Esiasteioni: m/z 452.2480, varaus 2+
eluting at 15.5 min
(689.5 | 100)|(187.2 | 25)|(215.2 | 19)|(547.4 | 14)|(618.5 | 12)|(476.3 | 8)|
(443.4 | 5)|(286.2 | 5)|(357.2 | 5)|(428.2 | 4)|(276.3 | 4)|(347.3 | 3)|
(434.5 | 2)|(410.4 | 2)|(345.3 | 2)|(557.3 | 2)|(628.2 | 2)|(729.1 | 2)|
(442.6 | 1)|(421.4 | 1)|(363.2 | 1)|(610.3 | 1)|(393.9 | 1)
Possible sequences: {"TIAAAEATR": "99%"}
PTMs: none; Theoretical neutral mass: 902.4821 Da; Share of listed intensity explained: 93%; Backbone bonds with an ion: 6 of 8; Measured neutral mass: 902.481 Da; Order taken from the database: T1-I2, T8-R9
Fragment annotation:
689.5: y7
187.2: a2
215.2: b2
547.4: y5
618.5: y6
476.3: y4
443.4: p-H2O^2+
286.2: b3
357.2: b4
428.2: b5
276.3: y2
347.3: y3
410.4: b5-H2O

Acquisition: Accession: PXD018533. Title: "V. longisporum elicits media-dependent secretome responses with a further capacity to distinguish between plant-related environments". Organism(s): Verticillium longisporum. Conditions of this sample: strain: Vl43; material: culture supernatant (exoproteome); medium: simulated xylem medium; time: 4 days in test medium after 4 days pre-culture. The digesting enzyme was trypsin. Tandem mass spectra were obtained on LTQ Orbitrap Velos by means of CID fragmentation. The fragment scans are low resolution (about ±0.5 m/z).